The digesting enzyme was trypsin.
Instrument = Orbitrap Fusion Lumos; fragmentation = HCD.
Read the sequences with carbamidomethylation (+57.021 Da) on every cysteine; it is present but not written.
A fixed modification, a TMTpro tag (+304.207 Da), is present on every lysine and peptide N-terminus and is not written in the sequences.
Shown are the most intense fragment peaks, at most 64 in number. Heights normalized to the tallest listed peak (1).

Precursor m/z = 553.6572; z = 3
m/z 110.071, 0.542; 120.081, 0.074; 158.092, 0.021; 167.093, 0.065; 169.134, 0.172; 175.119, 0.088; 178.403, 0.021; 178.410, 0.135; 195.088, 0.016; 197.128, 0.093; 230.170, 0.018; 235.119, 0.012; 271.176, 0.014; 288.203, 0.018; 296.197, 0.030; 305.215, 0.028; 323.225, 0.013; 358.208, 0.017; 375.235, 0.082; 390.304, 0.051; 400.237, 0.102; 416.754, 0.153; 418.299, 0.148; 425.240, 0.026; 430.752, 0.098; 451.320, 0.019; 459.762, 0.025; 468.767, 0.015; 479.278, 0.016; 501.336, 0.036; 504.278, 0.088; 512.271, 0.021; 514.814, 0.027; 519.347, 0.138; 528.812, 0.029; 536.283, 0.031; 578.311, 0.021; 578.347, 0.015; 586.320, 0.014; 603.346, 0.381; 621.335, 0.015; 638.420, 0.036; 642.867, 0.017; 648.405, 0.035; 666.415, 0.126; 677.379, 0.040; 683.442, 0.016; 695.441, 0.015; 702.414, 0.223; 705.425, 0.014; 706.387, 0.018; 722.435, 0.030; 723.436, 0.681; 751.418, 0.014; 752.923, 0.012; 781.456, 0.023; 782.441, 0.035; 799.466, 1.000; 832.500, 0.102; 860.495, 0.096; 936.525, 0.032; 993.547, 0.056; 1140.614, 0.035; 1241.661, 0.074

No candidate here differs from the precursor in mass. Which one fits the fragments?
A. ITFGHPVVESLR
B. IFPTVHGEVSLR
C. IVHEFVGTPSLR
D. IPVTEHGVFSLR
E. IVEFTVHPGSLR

ITFGHPVVESLR, listed as A.

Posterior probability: 0.99
Assigned peaks:
immonium H	110.071
immonium F	120.081
y1-NH3	158.092
GH-CO internal	167.093
PV-CO internal	169.134
y1	175.119
GH internal	195.088
PV internal	197.128
HP internal	235.119
y2-NH3	271.176
y2	288.203
PVV internal	296.197
whole tag	305.215
y3-NH3	358.208
y3	375.235
a1	390.304
y7^2+	400.237
b1	418.299
PVVE internal	425.240
b5^2+	430.752
y8-H2O^2+	459.762
y8^2+	468.767
b6^2+	479.278
b2-H2O	501.336
y4	504.278
PVVES internal	512.271
b2	519.347
b7^2+	528.812
b8^2+	578.347
y5-NH3	586.320
y5	603.346
y11^2+	621.335
a3	638.420
b9^2+	642.867
b3-H2O	648.405
b3	666.415
b10-H2O^2+	677.379
a4	695.441
y6	702.414
b4-H2O	705.425
b4	723.436
y7-H2O	781.456
y7-NH3	782.441
y7	799.466
a5	832.500
b5	860.495
y8	936.525
y9	993.547
y10	1140.614
y11	1241.661